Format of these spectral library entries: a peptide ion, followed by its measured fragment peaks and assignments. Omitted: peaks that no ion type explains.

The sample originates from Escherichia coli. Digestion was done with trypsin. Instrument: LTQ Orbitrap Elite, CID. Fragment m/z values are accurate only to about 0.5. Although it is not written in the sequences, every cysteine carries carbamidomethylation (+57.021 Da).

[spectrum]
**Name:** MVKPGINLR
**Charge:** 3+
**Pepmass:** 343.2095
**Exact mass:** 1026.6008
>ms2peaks
mass:104.08; intensity:83; annotation:immonium M
mass:175.25; intensity:20; annotation:y1
mass:203.04; intensity:99; annotation:a2
mass:228.97; intensity:100; annotation:b4++
mass:231.10; intensity:35; annotation:b2
mass:399.30; intensity:52; annotation:y7++
mass:402.47; intensity:23; annotation:y3
mass:669.31; intensity:47; annotation:y6
mass:670.45; intensity:21; annotation:y6 isotope
Conf.: high, 98%

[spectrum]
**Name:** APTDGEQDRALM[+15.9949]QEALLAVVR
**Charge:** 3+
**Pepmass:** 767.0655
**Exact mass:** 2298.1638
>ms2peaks
mass:274.27; intensity:19; annotation:y2
mass:373.35; intensity:24; annotation:y3
mass:385.16; intensity:21; annotation:b4
mass:444.33; intensity:54; annotation:y4
mass:445.40; intensity:12; annotation:y4 isotope
mass:557.34; intensity:56; annotation:y5
mass:670.53; intensity:44; annotation:y6
mass:724.48; intensity:19; annotation:y7-NH3
mass:741.38; intensity:100; annotation:y7
mass:742.28; intensity:24; annotation:y7 isotope
mass:870.48; intensity:17; annotation:y8
mass:872.35; intensity:15; annotation:b16++
mass:998.58; intensity:17; annotation:y9
mass:1006.64; intensity:12; annotation:y18-H2O++
mass:1154.72; intensity:20; annotation:b11
Conf.: high, 99%

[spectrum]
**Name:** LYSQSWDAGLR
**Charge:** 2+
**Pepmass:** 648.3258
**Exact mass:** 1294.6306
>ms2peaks
mass:248.98; intensity:54; annotation:a2
mass:276.99; intensity:36; annotation:b2
mass:288.05; intensity:3; annotation:y2
mass:345.15; intensity:20; annotation:y3
mass:364.09; intensity:11; annotation:b3
mass:416.20; intensity:40; annotation:y4
mass:417.20; intensity:6; annotation:y4 isotope
mass:474.15; intensity:12; annotation:b4-H2O
mass:492.22; intensity:10; annotation:b4
mass:493.05; intensity:4; annotation:b4 isotope
mass:501.15; intensity:15; annotation:y9-H2O++
mass:510.39; intensity:11; annotation:y9++
mass:531.24; intensity:36; annotation:y5
mass:532.23; intensity:7; annotation:y5 isotope
mass:561.20; intensity:7; annotation:b5-H2O
mass:579.21; intensity:12; annotation:b5
mass:591.64; intensity:3; annotation:y10++
mass:639.45; intensity:41; annotation:p-H2O++
mass:717.26; intensity:42; annotation:y6
mass:718.22; intensity:13; annotation:y6 isotope
mass:747.21; intensity:7; annotation:b6-H2O
mass:765.21; intensity:9; annotation:b6
mass:786.29; intensity:3; annotation:y7-H2O
mass:804.29; intensity:58; annotation:y7
mass:805.30; intensity:21; annotation:y7 isotope
mass:863.29; intensity:4; annotation:b7-NH3
mass:880.16; intensity:10; annotation:b7
mass:881.23; intensity:3; annotation:b7 isotope
mass:915.27; intensity:3; annotation:y8-NH3
mass:932.35; intensity:13; annotation:y8
mass:1001.35; intensity:6; annotation:y9-H2O
mass:1002.41; intensity:7; annotation:y9-NH3
mass:1019.41; intensity:100; annotation:y9
mass:1020.41; intensity:34; annotation:y9 isotope
mass:1121.36; intensity:4; annotation:b10
Conf.: high, 99%